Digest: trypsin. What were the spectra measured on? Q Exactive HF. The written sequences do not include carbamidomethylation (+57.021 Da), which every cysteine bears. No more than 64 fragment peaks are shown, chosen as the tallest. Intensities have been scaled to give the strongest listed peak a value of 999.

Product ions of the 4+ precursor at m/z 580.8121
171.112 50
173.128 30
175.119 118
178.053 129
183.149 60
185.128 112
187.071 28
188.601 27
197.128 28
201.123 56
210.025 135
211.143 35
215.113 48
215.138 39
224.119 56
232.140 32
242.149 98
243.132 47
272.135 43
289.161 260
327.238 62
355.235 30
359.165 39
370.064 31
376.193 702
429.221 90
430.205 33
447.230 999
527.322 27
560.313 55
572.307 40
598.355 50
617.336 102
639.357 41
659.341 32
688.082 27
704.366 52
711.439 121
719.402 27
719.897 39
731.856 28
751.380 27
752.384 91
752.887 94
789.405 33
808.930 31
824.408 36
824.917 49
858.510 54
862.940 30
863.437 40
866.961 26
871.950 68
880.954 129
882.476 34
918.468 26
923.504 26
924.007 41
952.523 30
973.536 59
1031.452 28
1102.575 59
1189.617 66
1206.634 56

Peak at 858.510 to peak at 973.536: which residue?
That is a gap of 115.026, so it matches aspartate (D) (residue mass 115.027).

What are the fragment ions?
y1 +R (175.119); y2 +G (232.140); y3 +G (289.161); y4 +S (376.193); y4^2 (188.601); y5 +A (447.230); y5^2 (224.119); y6 +I (560.313); y7 +G (617.336); y8 +S (704.366); y15^2 (731.856); b2 +AL (185.128); b3 +G (242.149); b4 +L (355.235); b6 +KD (598.355); b7 +I (711.439); b8 +F (858.510); b9 +D (973.536); b10 +E (1102.575); b11 +S (1189.617); b14^2 +KAD (752.384); b15^2 +L (808.930); b17^2 +SG (880.954); y2-NH3 (215.113); y3-NH3 (272.135); y4-NH3 (359.165); y5-H2O (429.221); y5-NH3 (430.205); b17-H2O^2 (871.950); a4 (327.238); LG internal (171.112); LS-CO internal (173.128); AD internal (187.071); LS internal (201.123); b14^2 isotope (752.887)

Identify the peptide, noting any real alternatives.
ALGLKDIFDESKADLSGIASGGR
Posterior probability: 0.99

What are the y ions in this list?
y1, y2, y3, y4, y5, y6, y7, y8 and y15.

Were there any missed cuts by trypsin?
Yes, 2: after K5 and K12.

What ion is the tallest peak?
Peak m/z 447.230 -> y5: the last 5 residues (ASGGR), charge 1+.